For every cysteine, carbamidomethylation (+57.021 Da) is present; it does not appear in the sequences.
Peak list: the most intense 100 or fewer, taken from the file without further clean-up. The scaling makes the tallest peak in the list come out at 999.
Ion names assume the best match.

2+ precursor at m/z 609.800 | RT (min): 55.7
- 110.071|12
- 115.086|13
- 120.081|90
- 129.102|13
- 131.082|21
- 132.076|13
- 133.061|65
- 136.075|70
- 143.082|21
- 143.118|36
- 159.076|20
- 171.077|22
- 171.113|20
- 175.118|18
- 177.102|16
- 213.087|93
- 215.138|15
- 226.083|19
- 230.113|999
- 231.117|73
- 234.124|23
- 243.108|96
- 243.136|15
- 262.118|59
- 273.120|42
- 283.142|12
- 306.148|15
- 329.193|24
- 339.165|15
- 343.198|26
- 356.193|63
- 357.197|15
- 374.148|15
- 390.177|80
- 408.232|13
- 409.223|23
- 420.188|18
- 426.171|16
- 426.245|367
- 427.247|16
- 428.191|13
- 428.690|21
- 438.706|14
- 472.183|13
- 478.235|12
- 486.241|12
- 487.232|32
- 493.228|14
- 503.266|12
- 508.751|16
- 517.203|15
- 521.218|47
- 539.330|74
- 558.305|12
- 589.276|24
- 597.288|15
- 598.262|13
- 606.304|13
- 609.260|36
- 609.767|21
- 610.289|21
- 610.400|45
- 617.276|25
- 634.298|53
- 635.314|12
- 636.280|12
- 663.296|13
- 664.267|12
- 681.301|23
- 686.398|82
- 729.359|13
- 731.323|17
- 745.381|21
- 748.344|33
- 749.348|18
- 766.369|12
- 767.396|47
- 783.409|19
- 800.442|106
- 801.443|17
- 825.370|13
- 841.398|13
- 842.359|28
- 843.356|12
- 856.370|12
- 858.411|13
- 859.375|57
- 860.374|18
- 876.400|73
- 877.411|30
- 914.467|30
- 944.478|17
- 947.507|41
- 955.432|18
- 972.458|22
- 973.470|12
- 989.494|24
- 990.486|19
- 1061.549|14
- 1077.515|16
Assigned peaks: 230.113 = y2, 243.108 = NQ internal, 213.087 = y2-NH3, 120.081 = immonium F, 390.177 = b3, 231.117 = y2 M+1, 876.400 = b7, 133.061 = y1, 356.193 = LNQ internal, 262.118 = b2, 859.375 = b7-NH3, 634.298 = b5, 521.218 = b4, 748.344 = b6, 487.232 = NQML internal, 877.411 = b7 M+1, 343.198 = y3, 617.276 = b5-NH3, 989.494 = b8, 234.124 = a2, 972.458 = b8-NH3, 749.348 = b6 M+1, 860.374 = b7-NH3 M+1, 731.323 = b6-NH3, 374.148 = NQM internal, 357.197 = LNQ internal M+1, 606.304 = a5
Match: FNQMLNQIPN
P(correct): 0.99
Modifications: none
Molecular formula: C53H83N15O16S
Calculated monoisotopic mass: 1217.5863 Da
Share of listed intensity explained: 53%
Backbone bonds with an ion: 8 of 9
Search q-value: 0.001
Source protein: Collagen alpha-1(XII) chain (Col12a1, P70560)
Observed mass: 1217.585 Da
Residues the ladder does not order: F1-N2

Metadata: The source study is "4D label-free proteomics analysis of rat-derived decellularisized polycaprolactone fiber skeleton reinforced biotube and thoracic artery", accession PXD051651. Organism: Rattus norvegicus. The study profiles the proteins in two decellularized rat-derived scaffolds to judge their capacity to induce vascular regeneration as vascular grafts. It compares a decellularized polycaprolactone fiber skeleton reinforced biotube with decellularized thoracic artery using label-free proteomics. Recorded for this sample: material: decellularized polycaprolactone fiber reinforced biotube. For digestion, trypsin was used. Peptides were fragmented with HCD and the spectra were recorded on Orbitrap Fusion.